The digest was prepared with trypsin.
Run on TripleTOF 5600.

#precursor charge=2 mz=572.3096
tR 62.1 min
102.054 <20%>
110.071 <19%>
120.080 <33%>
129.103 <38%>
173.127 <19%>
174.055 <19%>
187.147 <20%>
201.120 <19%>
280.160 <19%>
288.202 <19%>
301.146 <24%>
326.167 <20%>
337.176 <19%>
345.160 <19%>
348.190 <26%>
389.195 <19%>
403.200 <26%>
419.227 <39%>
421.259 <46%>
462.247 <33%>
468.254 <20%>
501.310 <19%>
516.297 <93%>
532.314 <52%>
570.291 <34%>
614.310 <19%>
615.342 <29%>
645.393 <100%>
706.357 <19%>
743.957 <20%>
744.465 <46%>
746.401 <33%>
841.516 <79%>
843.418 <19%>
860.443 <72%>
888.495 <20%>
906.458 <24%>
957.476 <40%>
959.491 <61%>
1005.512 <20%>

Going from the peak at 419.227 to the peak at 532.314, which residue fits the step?
Measured gap 113.087 versus residue mass 113.084: a match to leucine or isoleucine (L/I).

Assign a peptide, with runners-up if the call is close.
(ac)-MEPVILANSK
Est. probability: 0.99

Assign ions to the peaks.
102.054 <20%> imm E
110.071 <19%> unassigned
120.080 <33%> unassigned
129.103 <38%> y1-H2O
173.127 <19%> unassigned
174.055 <19%> b1
187.147 <20%> unassigned
201.120 <19%> unassigned
280.160 <19%> unassigned
288.202 <19%> unassigned
301.146 <24%> unassigned
326.167 <20%> unassigned
337.176 <19%> unassigned
345.160 <19%> unassigned
348.190 <26%> y3
389.195 <19%> unassigned
403.200 <26%> unassigned
419.227 <39%> y4
421.259 <46%> y8++
462.247 <33%> unassigned
468.254 <20%> unassigned
501.310 <19%> unassigned
516.297 <93%> unassigned
532.314 <52%> y5
570.291 <34%> unassigned
614.310 <19%> unassigned
615.342 <29%> unassigned
645.393 <100%> y6
706.357 <19%> unassigned
743.957 <20%> unassigned
744.465 <46%> y7
746.401 <33%> unassigned
841.516 <79%> y8
843.418 <19%> unassigned
860.443 <72%> unassigned
888.495 <20%> unassigned
906.458 <24%> unassigned
957.476 <40%> unassigned
959.491 <61%> unassigned
1005.512 <20%> unassigned

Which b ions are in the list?
b1.

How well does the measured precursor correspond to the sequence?
Since the calculated m/z is 572.3075, the error works out to +3.6 ppm.